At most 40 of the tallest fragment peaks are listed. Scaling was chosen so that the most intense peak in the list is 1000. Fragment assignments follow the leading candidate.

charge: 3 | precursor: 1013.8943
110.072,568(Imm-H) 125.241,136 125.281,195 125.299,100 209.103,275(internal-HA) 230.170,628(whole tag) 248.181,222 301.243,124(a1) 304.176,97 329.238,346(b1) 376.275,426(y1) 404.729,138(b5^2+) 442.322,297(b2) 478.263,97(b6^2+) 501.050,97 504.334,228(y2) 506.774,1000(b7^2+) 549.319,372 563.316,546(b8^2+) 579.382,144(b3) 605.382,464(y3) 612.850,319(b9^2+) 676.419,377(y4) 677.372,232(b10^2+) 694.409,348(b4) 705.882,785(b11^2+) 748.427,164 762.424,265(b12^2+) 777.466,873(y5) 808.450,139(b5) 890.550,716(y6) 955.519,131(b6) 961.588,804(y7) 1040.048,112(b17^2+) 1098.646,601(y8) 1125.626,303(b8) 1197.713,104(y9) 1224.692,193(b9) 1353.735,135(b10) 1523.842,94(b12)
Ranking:
1. (+229.16)-VIHDNFGIVEGLMSTVHAITATQK(+229.16): 99%
Theoretical neutral mass: 3038.6629 Da
Error: -0.6 ppm
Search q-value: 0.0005
Source protein: Glyceraldehyde-3-phosphate dehydrogenase (gapdh, A0A8C4ZDS6)
Location: 163-186
Taxon: Gadus morhua
Neutral mass: 3038.661 Da

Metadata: The sample derives from Gadus morhua. The sample: material: liver. Proteins were subjected to digestion with trypsin. Fragmentation was carried out by HCD, with Q Exactive as the instrument.